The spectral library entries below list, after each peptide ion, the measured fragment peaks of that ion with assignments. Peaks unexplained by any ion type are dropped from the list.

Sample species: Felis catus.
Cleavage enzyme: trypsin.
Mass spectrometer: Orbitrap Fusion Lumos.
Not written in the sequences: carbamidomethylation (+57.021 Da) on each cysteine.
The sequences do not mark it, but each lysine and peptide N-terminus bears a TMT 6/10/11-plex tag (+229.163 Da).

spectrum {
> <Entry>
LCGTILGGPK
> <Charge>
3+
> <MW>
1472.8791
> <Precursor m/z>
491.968
774.438 (631) b5+
756.427 (81) b5-H2O+
746.441 (134) a5+
700.455 (180) y5+
661.353 (598) b4+
643.342 (238) b4-H2O+
633.357 (227) a4+
587.370 (810) y4+
560.305 (130) b3+
530.350 (173) y3+
503.286 (67) b2+
477.792 (288) y8-NH3++
473.328 (303) y2+
376.275 (999) y1+
343.254 (139) b1+
237.167 (289) y2++
230.170 (492) tag ion
133.043 (71) imm. C(cam)
}
Confidence: 99%

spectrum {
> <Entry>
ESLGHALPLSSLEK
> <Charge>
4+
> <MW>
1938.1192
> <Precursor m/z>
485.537
937.528 (402) b7+
909.532 (62) a7+
824.445 (171) b6+
796.449 (47) a6+
753.408 (70) b5+
705.433 (57) y4+
652.363 (38) b11-H2O++
618.401 (140) y3+
608.847 (76) b10-H2O++
574.337 (67) b9++
517.794 (127) b8++
505.317 (999) y2+
487.307 (184) y2-H2O+
469.268 (730) b7++
460.264 (42) b7-H2O++
412.726 (658) b6++
403.721 (59) b6-H2O++
377.208 (280) b5++
376.275 (951) y1+
368.202 (64) b5-H2O++
298.176 (49) PLS internal
280.165 (112) PLS-H2O internal
244.157 (75) y2-H2O++
230.170 (216) tag ion
211.143 (102) LP internal
183.149 (144) LP-CO internal
110.071 (159) imm. H
102.055 (90) imm. E
}
Confidence: 99%

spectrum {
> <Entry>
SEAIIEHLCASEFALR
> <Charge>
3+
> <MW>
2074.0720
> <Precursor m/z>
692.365
1445.721 (26) y12+
1332.636 (98) y11+
1203.592 (161) y10+
1066.534 (576) y9+
1009.554 (44) b7+
953.450 (973) y8+
936.425 (50) y8-NH3+
935.440 (34) y8-H2O+
894.440 (22) b14++
872.492 (999) b6+
858.926 (44) b13++
844.497 (83) a6+
793.420 (306) y7+
785.392 (84) b12++
776.388 (53) y7-NH3+
743.449 (518) b5+
722.382 (172) y6+
720.872 (30) b11++
715.455 (35) a5+
711.866 (44) b11-H2O++
686.360 (24) parent-H2O+++
677.355 (31) b10++
641.837 (84) b9++
635.351 (36) y5+
630.365 (820) b4+
602.370 (119) a4+
602.301 (103) y10++
561.821 (78) b8++
517.281 (425) b3+
506.308 (130) y4+
505.279 (473) b7++
489.286 (63) a3+
446.245 (106) b2+
418.249 (20) a2+
380.192 (35) IEH internal
359.240 (27) y3+
317.201 (26) b1+
271.176 (45) y2-NH3+
267.108 (85) EH internal
251.150 (69) HL internal
249.098 (48) EH-H2O internal
243.134 (20) IE internal
230.170 (123) tag ion
223.155 (54) HL-CO internal
175.118 (153) y1+
158.092 (23) y1-NH3+
120.080 (40) imm. F
110.071 (655) imm. H
102.055 (50) imm. E
}
Confidence: 99%